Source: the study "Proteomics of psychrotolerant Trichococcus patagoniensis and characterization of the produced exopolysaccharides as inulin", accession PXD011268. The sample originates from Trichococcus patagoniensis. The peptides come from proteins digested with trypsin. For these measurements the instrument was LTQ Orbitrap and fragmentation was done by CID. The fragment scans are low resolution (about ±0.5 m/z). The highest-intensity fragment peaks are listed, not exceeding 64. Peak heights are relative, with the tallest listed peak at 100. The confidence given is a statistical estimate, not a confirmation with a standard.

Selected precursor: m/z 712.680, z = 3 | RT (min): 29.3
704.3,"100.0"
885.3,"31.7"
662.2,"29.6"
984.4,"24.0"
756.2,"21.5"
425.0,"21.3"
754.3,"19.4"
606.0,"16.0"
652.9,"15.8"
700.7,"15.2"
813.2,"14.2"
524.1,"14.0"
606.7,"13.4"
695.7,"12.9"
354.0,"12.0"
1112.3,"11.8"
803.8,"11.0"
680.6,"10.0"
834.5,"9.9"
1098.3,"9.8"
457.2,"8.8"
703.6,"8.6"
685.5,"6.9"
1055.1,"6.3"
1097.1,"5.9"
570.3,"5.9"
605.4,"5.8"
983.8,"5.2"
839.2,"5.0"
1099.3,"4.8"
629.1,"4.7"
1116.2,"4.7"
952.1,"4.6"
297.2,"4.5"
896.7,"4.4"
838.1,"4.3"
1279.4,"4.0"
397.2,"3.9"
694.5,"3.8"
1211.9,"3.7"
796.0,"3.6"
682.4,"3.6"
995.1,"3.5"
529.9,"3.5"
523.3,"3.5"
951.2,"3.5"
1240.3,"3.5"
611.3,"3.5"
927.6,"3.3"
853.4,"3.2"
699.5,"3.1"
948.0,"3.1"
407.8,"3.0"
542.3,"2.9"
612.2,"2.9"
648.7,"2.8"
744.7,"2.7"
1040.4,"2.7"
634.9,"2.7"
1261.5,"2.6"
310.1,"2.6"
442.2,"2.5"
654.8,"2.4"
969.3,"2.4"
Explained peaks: 662.2 [y12++], 754.3 [y14++], 803.8 [y15++], 853.4 [y16++], 611.3 [b7-H2O], 682.4 [b8-H2O]
Proposed peptide: GANTSVVAIDGNFDDAQTNVK
How sure: 0.90
Intensity explained: 12% | Protein: Threonine synthase (C8U37_11926, A0A2T5IDU3) | Measured neutral mass: 2135.018 Da